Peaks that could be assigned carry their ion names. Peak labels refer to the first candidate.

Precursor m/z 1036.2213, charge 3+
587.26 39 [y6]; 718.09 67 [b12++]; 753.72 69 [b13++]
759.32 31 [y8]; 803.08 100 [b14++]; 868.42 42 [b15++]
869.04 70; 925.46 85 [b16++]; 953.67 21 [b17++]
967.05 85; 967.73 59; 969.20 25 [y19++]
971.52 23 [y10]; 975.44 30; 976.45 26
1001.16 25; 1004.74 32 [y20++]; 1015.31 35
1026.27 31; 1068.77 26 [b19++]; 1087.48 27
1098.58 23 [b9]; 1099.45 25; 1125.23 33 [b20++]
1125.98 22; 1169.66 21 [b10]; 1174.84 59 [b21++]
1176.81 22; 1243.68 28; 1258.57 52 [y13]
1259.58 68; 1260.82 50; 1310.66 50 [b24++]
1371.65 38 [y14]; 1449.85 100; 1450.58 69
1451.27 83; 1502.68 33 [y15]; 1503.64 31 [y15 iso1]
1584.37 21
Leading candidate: (tmt)-SALQAIGVEAHQAVMIGDDIVGDVGGAQR
P(correct): 0.99
Alternatives: none
Mods: a TMT 6/10/11-plex tag on the N-terminus
Chemical formula: C129[13C]4H221N38[15N]O44S
Precursor mass error: +11.0 ppm
Explained intensity: 51%
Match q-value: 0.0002
Protein's organism: Homo sapiens
Neutral mass: 3105.642 Da
Order taken from the database: S1-E9, H11-Q12, G22-D23, G25-R29

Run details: Taxonomy: Homo sapiens. Experimental condition: material: formalin-fixed paraffin-embedded tumour tissue; clinical group: soft tissue sarcoma; mixed: 10 sarcoma patient samples plus pooled reference; fraction: high-pH fraction 05. Protein cleavage by trypsin. Instrument = Orbitrap Fusion Lumos; fragmentation = CID. Fragment m/z values are accurate only to about 0.5.